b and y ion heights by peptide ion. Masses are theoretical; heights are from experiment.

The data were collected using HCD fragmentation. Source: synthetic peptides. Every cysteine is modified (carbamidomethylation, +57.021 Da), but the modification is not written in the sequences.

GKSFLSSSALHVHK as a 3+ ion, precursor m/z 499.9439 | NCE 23
```text
* 147.113  119 [y1]
* 186.124  437 [b2]
* 260.653  19 [y4²⁺]
* 273.156  41 [b3]
* 284.172  59 [y2]
* 310.674  19 [b6²⁺]
* 317.195  33 [y5²⁺]
* 352.714  18 [y6²⁺]
* 383.240  36 [y3]
* 396.230  47 [y7²⁺]
* 420.224  49 [b4]
* 439.746  27 [y8²⁺]
* 483.262  178 [y9²⁺]
* 520.299  105 [y4]
* 533.308  42 [b5]
* 539.804  154 [y10²⁺]
* 558.296  89 [b11²⁺]
* 607.830  39 [b12²⁺]
* 613.338  215 [y11²⁺]
* 633.383  44 [y5]
* 656.854  999 [y12²⁺]
* 676.359  137 [b13²⁺]
* 704.420  31 [y6]
* 707.372  30 [b7]
* 791.452  31 [y7]
* 865.441  31 [b9]
* 878.484  25 [y8]
* 965.516  48 [y9]
```

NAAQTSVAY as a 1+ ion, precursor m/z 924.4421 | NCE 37
```text
* 182.081  70 [y1]
* 186.087  999 [b2]
* 253.118  82 [y2]
* 257.124  726 [b3]
* 385.183  120 [b4]
* 486.231  48 [b5]
* 540.266  27 [y5]
* 573.263  25 [b6]
* 672.331  16 [b7]
```

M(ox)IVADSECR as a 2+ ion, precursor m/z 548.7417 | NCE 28
```text
* 175.119  23 [y1]
* 261.127  458 [b2]
* 335.150  83 [y2]
* 360.195  470 [b3]
* 369.148  4 [y6²⁺]
* 418.682  21 [y7²⁺]
* 431.232  38 [b4]
* 464.192  26 [y3]
* 475.224  3 [y8²⁺]
* 546.259  24 [b5]
* 551.224  212 [y4]
* 633.291  1 [b6]
* 666.251  266 [y5]
* 737.288  829 [y6]
* 762.334  2 [b7]
* 836.357  999 [y7]
* 949.441  52 [y8]
```

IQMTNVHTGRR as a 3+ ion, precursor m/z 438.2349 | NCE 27
```text
* 175.119  45 [y1]
* 242.150  104 [b2]
* 245.148  5 [y4²⁺]
* 313.678  14 [y5²⁺]
* 363.212  11 [y6²⁺]
* 373.190  5 [b3]
* 420.233  27 [y7²⁺]
* 463.232  10 [b8²⁺]
* 470.757  136 [y8²⁺]
* 489.289  9 [y4]
* 536.277  999 [y9²⁺]
* 569.793  8 [b10²⁺]
* 600.307  576 [y10²⁺]
* 626.348  8 [y5]
* 925.456  5 [b8]
```

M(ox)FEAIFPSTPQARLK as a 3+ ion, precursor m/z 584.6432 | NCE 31
```text
* 147.113  61 [y1]
* 260.197  15 [y2]
* 295.111  265 [b2]
* 308.200  12 [y5²⁺]
* 356.727  543 [y6²⁺]
* 407.251  104 [y7²⁺]
* 416.298  13 [y3]
* 424.154  209 [b3]
* 450.767  14 [y8²⁺]
* 487.335  89 [y4]
* 495.191  214 [b4]
* 499.293  632 [y9²⁺]
* 572.827  455 [y10²⁺]
* 608.275  185 [b5]
* 615.394  135 [y5]
* 629.369  70 [y11²⁺]
* 664.888  130 [y12²⁺]
* 712.446  999 [y6]
* 729.409  151 [y13²⁺]
* 746.866  11 [b13²⁺]
* 755.343  137 [b6]
* 802.943  31 [y14²⁺]
* 813.494  140 [y7]
* 900.526  193 [y8]
* 997.579  501 [y9]
* 1144.647  81 [y10]
* 1257.731  9 [y11]
```

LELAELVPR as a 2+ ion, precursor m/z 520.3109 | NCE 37
```text
* 175.119  360 [y1]
* 243.134  880 [b2]
* 272.172  354 [y2]
* 356.218  104 [b3]
* 371.240  120 [y3]
* 427.255  117 [b4]
* 484.324  482 [y4]
* 613.367  633 [y5]
* 684.404  999 [y6]
* 797.488  856 [y7]
* 926.531  223 [y8]
```